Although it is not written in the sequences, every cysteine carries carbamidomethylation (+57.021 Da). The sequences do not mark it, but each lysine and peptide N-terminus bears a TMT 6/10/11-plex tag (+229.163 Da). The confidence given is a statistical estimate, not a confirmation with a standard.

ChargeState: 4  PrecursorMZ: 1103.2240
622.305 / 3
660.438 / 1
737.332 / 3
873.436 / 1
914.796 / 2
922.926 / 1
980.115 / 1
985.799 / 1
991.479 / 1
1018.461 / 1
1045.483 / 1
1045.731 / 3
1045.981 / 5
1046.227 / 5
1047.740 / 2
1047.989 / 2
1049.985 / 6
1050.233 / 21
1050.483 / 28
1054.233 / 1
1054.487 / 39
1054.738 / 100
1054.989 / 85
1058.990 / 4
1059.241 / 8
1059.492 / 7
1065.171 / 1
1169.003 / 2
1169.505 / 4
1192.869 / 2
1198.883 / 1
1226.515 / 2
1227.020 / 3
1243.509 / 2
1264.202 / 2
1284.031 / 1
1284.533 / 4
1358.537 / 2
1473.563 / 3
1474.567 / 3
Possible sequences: {"YNDDNYNDDDNKYNDDDILNS(+79.97)HS(+79.97)EQDQRK": "90%"}
Modified residues: phosphorylation on S21 and phosphorylation on S23
Formula: C168[13C]12H270N47[15N]3O75P2
Precursor error: +0.7 ppm
Share of listed intensity explained: 11%
Backbone bonds with an ion: 9 of 28
From protein: Potassium channel K1 (K1, Q8I5E6)
Position in protein: 245-273
Organism: Plasmodium falciparum
Precursor neutral mass: 4408.867 Da
Fragment annotation:
m/z 622.31: b3
m/z 660.44: y3
m/z 737.33: b4
m/z 873.44: y12-H3PO4 2+
m/z 1045.98: y15-H3PO4 2+
m/z 1169.00: b15 2+
m/z 1169.51: b15 2+ isotope
m/z 1226.52: b16 2+
m/z 1227.02: b16 2+ isotope
m/z 1243.51: b8
m/z 1284.03: b17 2+
m/z 1284.53: b17 2+ isotope
m/z 1358.54: b9
m/z 1473.56: b10
m/z 1474.57: b10 isotope

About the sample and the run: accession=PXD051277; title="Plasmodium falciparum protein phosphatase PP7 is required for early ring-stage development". Material from Plasmodium falciparum 3D7 was analysed. Experimental condition: strain: 3D7 DiCre PP7-HA:loxP; material: schizonts (saponin-lysed parasite pellet); medium: RPMI 1640 with Albumax II in human erythrocytes; extract: SMOAC phosphopeptide enrichment, basic reversed-phase fractionation; tmt channels: vehicle (DMSO) vs rapamycin-induced PP7 disruption, 5 each; fraction: fraction 4. The protease used was trypsin. Acquisition: CID on Orbitrap Eclipse.